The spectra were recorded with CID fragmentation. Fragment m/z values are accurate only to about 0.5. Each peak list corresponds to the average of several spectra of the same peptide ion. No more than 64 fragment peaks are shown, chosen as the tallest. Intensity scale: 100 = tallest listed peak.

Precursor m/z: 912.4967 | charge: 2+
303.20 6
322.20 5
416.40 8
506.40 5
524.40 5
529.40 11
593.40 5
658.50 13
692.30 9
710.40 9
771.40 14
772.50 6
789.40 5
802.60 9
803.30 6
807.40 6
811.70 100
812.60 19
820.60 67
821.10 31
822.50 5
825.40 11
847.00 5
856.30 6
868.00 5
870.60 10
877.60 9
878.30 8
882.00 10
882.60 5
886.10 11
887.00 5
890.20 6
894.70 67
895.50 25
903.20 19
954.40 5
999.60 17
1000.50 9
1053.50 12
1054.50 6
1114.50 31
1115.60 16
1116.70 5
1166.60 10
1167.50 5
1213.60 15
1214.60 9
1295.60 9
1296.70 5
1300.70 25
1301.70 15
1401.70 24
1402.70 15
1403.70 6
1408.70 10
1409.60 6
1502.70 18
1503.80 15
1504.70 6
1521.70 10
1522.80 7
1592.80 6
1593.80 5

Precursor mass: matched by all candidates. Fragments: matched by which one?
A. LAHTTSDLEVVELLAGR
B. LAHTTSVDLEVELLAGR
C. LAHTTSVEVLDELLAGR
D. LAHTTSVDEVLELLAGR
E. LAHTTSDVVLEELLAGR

Candidate D, LAHTTSVDEVLELLAGR.

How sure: secure
Ions assigned: y15-H2O^2 811.70, y15^2 820.60, y10 1114.50, y12 1300.70, y13 1401.70, y14 1502.70, y9 999.60, y10 M+1 1115.60, y12 M+1 1301.70, y13 M+1 1402.70, y11 1213.60, y7 771.40, y6 658.50, b10 1053.50, y5 529.40, b8 825.40, b11 1166.60, b13 1408.70, y8 870.60, b14 1521.70, b12 1295.60, b7-H2O 692.30, y9 M+1 1000.50, b7 710.40, y11 M+1 1214.60, y4 416.40, b14 M+1 1522.80, y7 M+1 772.50, b13 M+1 1409.60, b10 M+1 1054.50, b15 1592.80, b8-H2O 807.40, y3 303.20, y16-H2O^2 847.00, b3 322.20, b5-H2O 506.40, b6-H2O 593.40, b11 M+1 1167.50, b12 M+1 1296.70, b5 524.40, b15 M+1 1593.80, b9 954.40